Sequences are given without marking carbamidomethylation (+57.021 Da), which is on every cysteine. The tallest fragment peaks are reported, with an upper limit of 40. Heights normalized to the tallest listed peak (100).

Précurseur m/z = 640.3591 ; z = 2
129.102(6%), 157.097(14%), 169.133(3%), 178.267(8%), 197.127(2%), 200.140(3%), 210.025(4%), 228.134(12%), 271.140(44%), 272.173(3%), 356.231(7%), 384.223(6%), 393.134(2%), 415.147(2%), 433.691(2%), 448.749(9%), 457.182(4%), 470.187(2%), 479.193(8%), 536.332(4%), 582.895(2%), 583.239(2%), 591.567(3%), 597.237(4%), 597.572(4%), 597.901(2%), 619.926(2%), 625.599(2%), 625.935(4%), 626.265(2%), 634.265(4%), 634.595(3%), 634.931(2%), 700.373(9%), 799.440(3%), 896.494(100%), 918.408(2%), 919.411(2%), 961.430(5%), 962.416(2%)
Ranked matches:
  [+43.0058]-LNIPVSQVNPR, probability 90%
Chemical formula: C55H94N18O17
Calculated mass: 1278.7044 Da
Precursor mass error: -0.6 ppm
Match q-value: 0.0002
Residues the ladder does not order: S6-N9, P10-R11
Interpreted peaks: 129.102: a(1), 157.097: b(1), 169.133: int PV-CO, 197.127: int PV, 200.140: int NI-CO, 228.134: int NI, 271.140: b(2), 272.173: y(2), 356.231: a(3), 384.223: b(3), 448.749: y(8)^2, 700.373: y(6), 799.440: y(7), 896.494: y(8)

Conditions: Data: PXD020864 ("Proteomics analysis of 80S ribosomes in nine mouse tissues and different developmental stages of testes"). The sample under study is from Mus musculus. Sample details: material: brain; time: adult; extract: 80S ribosome (monosome) proteins. Cleaved with trypsin. The mass spectrometer used was Orbitrap Fusion Lumos, with HCD as the fragmentation method.